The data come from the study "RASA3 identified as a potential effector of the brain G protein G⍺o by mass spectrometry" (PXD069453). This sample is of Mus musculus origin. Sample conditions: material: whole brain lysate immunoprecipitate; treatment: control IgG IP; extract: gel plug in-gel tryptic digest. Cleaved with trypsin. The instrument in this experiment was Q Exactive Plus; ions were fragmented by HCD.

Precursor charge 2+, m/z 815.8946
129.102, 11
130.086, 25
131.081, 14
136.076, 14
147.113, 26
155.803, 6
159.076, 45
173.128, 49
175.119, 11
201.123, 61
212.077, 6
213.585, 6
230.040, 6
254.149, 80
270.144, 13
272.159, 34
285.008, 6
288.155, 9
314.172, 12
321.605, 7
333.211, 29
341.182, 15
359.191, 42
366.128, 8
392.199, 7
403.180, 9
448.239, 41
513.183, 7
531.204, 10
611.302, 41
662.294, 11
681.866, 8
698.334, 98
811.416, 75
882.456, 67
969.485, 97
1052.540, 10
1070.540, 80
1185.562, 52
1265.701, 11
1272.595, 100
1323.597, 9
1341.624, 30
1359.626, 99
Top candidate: ASLSSDTSALSYDSVK (very strong)
Mods: none
Chemical formula: C68H111N17O29
Theoretical neutral mass: 1629.7734 Da
Precursor error: +0.8 ppm
Share of listed intensity explained: 91%
Cleavages seen: 13 of 15
Protein match: C-Jun-amino-terminal kinase-interacting protein 1 (Mapk8ip1, Q9WVI9)
Residues: 361-376
Species: Mus musculus
Annotation:
129.10 → y(1)-H2O
130.09 → y(1)-NH3
131.08 → a(2)
136.08 → Imm-Y
147.11 → y(1)
159.08 → b(2)
173.13 → internal SL-CO
201.12 → internal SL
254.15 → b(3)-H2O
270.14 → internal SLS-H2O
272.16 → b(3)
288.16 → internal SLS
333.21 → y(3)
341.18 → b(4)-H2O
359.19 → b(4)
366.13 → internal SYD
403.18 → internal LSSD
448.24 → y(4)
611.30 → y(5)
662.29 → b(7)
698.33 → y(6)
811.42 → y(7)
882.46 → y(8)
969.49 → y(9)
1070.54 → y(10)
1185.56 → y(11)
1272.60 → y(12)
1341.62 → y(13)-H2O
1359.63 → y(13)